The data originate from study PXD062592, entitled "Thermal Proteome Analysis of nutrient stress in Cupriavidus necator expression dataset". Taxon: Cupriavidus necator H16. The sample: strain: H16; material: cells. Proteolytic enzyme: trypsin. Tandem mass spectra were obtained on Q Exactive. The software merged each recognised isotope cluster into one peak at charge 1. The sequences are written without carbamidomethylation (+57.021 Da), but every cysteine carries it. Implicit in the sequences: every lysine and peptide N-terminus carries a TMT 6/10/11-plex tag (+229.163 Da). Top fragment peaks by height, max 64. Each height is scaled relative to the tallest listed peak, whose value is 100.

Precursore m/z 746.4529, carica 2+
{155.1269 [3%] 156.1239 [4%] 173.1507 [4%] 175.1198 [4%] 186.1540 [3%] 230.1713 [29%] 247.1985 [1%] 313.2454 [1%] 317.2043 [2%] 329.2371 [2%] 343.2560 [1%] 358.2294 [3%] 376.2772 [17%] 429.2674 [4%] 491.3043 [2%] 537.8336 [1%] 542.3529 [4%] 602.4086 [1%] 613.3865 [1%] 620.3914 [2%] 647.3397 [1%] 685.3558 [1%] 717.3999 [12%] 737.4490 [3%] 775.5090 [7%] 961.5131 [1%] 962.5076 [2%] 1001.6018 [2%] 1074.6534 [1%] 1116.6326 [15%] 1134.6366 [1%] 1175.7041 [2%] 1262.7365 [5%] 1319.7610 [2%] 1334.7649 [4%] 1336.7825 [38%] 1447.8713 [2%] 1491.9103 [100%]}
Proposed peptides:
  STKPEDK - 0.99
Mods: only the fixed ones
Calculated mass: 1490.8913 Da
Precursor error: -0.0 ppm
Matched intensity: 67%
Assigned peaks:
- intact tag, 230.1713
- b1, 317.2043
- y1, 376.2772
- y2, 491.3043
- y5^2, 537.8336
- y4, 717.3999
- parent-18^2, 737.4490
- b3, 775.5090
- b5, 1001.6018
- y5, 1074.6534
- b6, 1116.6326
- y6, 1175.7041
- parent, 1491.9103